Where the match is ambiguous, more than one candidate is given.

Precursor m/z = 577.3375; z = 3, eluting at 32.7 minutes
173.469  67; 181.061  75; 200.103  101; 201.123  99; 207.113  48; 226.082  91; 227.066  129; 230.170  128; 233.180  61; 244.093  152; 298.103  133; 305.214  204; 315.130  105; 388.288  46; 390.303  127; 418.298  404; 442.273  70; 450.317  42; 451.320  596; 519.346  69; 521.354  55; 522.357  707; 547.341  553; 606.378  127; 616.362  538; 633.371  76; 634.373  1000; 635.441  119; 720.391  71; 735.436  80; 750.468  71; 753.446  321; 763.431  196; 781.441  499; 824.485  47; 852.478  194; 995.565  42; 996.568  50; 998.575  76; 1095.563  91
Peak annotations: 451.320 is y1, 522.357 is y2, 635.441 is y3, 750.468 is y4, 418.298 is b1, 547.341 is b2, 634.373 is b3, 781.441 is b4, 852.478 is b5, 1095.563 is b7, 616.362 is b3-18, 763.431 is b4-18, 390.303 is a1, 519.346 is a2, 606.378 is a3, 753.446 is a4, 824.485 is a5, 200.103 is AQ internal, 244.093 is QD internal, 315.130 is AQD internal, 305.214 is intact tag
Top candidate: [iTRAQ8plex]-LESFAQDLAK[iTRAQ8plex]
P(correct): 0.99
Mods: an iTRAQ 8-plex tag on the N-terminus and an iTRAQ 8-plex tag on K10
Molecular formula: C64[13C]14H128N18[15N]2O23
Bonds covered: 9 of 9
Order not shown by the fragments: none

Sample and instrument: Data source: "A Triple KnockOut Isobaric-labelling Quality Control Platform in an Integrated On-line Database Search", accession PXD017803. Taxonomy: Saccharomyces cerevisiae. Digestion: trypsin. The spectra were recorded with HCD fragmentation.